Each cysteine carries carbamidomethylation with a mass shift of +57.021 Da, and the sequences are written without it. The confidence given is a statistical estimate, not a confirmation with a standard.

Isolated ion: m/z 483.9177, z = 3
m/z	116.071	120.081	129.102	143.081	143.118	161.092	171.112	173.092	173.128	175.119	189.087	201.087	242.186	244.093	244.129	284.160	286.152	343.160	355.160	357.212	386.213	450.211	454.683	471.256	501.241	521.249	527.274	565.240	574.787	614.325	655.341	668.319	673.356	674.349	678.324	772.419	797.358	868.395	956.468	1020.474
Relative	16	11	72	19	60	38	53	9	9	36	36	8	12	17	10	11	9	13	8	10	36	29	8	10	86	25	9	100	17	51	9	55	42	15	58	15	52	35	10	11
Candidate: TSIKDQVIDM(+15.99)QR
Confidence in the match: very high
Not ruled out: none close
Modifications: oxidation on M10
Cleavages seen: 8 of 11
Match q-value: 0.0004
Protein: Fibrinogen alpha chain (LOC106578169, A0A1S3N9Y0)
Taxon: Salmo salar
Precursor neutral mass: 1448.731 Da
Residues whose order the peaks leave open: T1-S2, D5-Q6, M10-Q11
Interpreted peaks: 161.09 (a2), 175.12 (y1), 189.09 (b2), 284.16 (b3-H2O), 286.15 (y2-NH3), 343.16 (int. DQV), 357.21 (int. IKD), 386.21 (y3-CH4SO), 450.21 (y3), 471.26 (int. KDQV), 501.24 (y4-CH4SO), 527.27 (b5-H2O), 565.24 (y4), 574.79 (y9(2+)), 614.33 (y5-CH4SO), 655.34 (b6-H2O), 673.36 (b6), 678.32 (y5), 772.42 (b7), 1020.47 (y8)
Likely also present: VAEFSCVR (2+, m/z 484.24): 171.11 (b2), 521.25 (y4), 668.32 (y5), 797.36 (y6), 868.40 (y7)

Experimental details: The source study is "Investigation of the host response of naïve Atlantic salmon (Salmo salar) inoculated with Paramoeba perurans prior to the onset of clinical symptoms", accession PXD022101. The sample was prepared from Salmo salar. Conditions of this sample: material: blood serum. Enzyme used for proteolysis: trypsin. The spectra come from Q Exactive, and fragmentation was by HCD.